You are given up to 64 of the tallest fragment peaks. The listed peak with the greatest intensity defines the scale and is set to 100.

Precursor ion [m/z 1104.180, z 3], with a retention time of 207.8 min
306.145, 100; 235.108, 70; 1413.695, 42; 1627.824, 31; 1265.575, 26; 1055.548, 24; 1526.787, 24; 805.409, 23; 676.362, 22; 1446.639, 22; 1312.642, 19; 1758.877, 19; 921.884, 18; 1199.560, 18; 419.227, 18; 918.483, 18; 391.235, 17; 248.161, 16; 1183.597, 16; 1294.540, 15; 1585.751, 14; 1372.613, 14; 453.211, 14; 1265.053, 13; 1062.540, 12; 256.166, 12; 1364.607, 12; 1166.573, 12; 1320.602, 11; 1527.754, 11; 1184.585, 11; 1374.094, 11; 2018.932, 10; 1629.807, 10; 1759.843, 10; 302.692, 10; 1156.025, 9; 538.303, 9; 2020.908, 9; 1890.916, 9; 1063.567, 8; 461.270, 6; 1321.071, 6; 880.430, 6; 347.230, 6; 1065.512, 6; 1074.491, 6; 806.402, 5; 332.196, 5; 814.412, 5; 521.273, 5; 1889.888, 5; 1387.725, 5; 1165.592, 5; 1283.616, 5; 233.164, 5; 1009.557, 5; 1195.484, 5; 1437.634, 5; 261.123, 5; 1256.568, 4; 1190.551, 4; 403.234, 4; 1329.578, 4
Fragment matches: y_2 (248.16); y_3 (347.23); y_4 (461.27); y_6 (676.36); y_7 (805.41); y_8 (918.48); y_9 (1055.55); y_10 (1183.60); y_11 (1312.64); y_12 (1413.70); y_13 (1526.79); y_14 (1627.82); y_14^2+ (814.41); y_15 (1758.88); y_16 (1889.89); y_17 (2018.93); y_18^2+ (1074.49); y_19^2+ (1156.03); y_20^2+ (1199.56); y_21^2+ (1265.05); y_23^2+ (1372.61); b_2 (235.11); b_3 (306.15); b_4 (419.23); y_10-H2O (1165.59); y_10-NH3 (1166.57); y_18-H2O^2+ (1065.51); y_20-H2O^2+ (1190.55); y_21-NH3^2+ (1256.57); y_22-NH3^2+ (1320.60); y_24-NH3^2+ (1437.63); a_4 (391.24); int(AAL) (256.17); int(ALF) (332.20); int(AALF) (403.23)
Leading candidate: YAALFSQMSYEEMMTLTEQHLESQNVTK via the M+1 peak
Match probability: 85%
Modifications: none | Formula: C143H221N35O49S3 | Matched intensity: 69% | Bond coverage: 23 of 27 | From protein: Protein Smaug homolog 2 (SAMD4B, Q5PRF9) | Protein positions: 316-343 | Measured neutral mass: 3309.518 Da (M+1 peak)

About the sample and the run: Sample origin: Homo sapiens. Conditions of this sample: strain: OVISE; material: cultured cells; genotype: ARID1A mutant with tet-inducible wild-type ARID1A; treatment: doxycycline (ARID1A induction); dose: 1 µg/ml; time: 96 h; medium: RPMI 1640 with 10% fetal calf serum. Digestion of the proteins employed trypsin. Fragmentation was carried out by HCD.